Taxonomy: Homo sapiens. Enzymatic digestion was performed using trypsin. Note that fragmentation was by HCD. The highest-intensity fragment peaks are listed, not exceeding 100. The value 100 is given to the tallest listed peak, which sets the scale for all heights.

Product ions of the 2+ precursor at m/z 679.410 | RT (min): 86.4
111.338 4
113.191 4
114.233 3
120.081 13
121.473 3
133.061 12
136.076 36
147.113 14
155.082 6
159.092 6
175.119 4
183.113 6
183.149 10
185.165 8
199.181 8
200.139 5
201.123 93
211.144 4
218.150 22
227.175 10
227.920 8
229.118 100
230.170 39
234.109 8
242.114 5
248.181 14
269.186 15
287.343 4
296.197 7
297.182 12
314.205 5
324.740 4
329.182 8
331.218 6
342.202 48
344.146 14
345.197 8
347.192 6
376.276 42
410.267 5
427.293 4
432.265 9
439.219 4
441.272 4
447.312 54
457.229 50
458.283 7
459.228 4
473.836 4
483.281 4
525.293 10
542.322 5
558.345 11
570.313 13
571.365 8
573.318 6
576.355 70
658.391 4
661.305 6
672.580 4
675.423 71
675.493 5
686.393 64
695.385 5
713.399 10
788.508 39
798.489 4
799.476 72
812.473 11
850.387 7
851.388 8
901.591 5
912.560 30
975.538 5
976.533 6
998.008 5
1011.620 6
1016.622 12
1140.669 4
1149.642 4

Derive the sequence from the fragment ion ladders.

Neutral mass 1356.805 Da (precursor m/z 679.410, 2+).

y-ion ladder, read starting at the C-terminus, from H2O plus a proton (19.018):
y1 376.276: +357.258 = K(+229.16)
y2 447.312: +71.036 = A
y3 576.355: +129.043 = E
y4 675.423: +99.068 = V
y5 788.508: +113.085 = L/I
y6 901.591: +113.083 = L/I
y7 1016.622: +115.031 = D
The gap from the last y ion to the whole peptide (MH+) is 341.19, which corresponds to unidentified residues

b series, read from the N-terminus, beginning at a proton (1.007):
b2 229.118: +228.111 = maybe D + L/I, or E + V, or M + P; order not shown
b3 342.202: +113.084 = L/I
b4 457.229: +115.027 = D
b5 570.313: +113.084 = L/I

Partial sequence: [gap 228.111]LDLLVEAK[TMT6plex]. Each L may be isoleucine.

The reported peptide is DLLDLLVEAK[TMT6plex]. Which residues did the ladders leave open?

228.111: DL, 228.111 by calculation
Peptide mass: 1356.807 Da (calculated).

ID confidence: very high
Peak identities:
199.18 internal LL-CO
201.12 a2
227.18 internal LL
229.12 b2
230.17 intact tag
314.21 a3
342.20 b3
376.28 y1
439.22 b4-H2O
441.27 internal DLLV
447.31 y2
457.23 b4
542.32 a5
558.35 y3-H2O
570.31 b5
576.36 y3
658.39 y4-NH3
675.42 y4
788.51 y5
901.59 y6
1016.62 y7